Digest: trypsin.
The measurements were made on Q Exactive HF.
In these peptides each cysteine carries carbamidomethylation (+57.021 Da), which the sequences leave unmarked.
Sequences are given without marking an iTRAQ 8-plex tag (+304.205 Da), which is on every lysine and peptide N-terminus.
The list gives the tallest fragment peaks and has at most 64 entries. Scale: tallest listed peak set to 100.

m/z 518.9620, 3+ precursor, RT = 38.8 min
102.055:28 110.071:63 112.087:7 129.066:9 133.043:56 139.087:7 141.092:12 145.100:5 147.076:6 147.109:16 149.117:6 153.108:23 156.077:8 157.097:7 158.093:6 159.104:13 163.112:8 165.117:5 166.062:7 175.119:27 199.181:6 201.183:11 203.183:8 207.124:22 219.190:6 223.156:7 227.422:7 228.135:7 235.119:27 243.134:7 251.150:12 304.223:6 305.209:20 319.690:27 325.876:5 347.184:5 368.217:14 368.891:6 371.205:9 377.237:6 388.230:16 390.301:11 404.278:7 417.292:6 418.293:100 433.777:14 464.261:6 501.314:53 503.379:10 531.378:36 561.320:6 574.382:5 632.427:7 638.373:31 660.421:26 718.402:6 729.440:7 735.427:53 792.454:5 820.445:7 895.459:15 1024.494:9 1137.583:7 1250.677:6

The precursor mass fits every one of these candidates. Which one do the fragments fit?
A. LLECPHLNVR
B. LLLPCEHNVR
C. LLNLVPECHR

LLECPHLNVR (A).

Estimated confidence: 99%
Peak assignments: {"175.119": "y1", "388.230": "y3", "501.314": "y4", "638.373": "y5", "319.690": "y5^2", "735.427": "y6", "368.217": "y6^2", "895.459": "y7", "1024.494": "y8", "1137.583": "y9", "418.293": "b1", "531.378": "b2", "660.421": "b3", "158.093": "y1-NH3", "371.205": "y3-NH3", "718.402": "y6-NH3", "390.301": "a1", "632.427": "a3", "207.124": "int(PH-CO)", "223.156": "int(HL-CO)", "228.135": "int(LN)", "235.119": "int(PH)", "243.134": "int(LE)", "251.150": "int(HL)", "464.261": "int(HLNV)", "102.055": "E immonium", "110.071": "H immonium", "112.087": "R-NH3 immonium", "133.043": "C(cam) immonium"}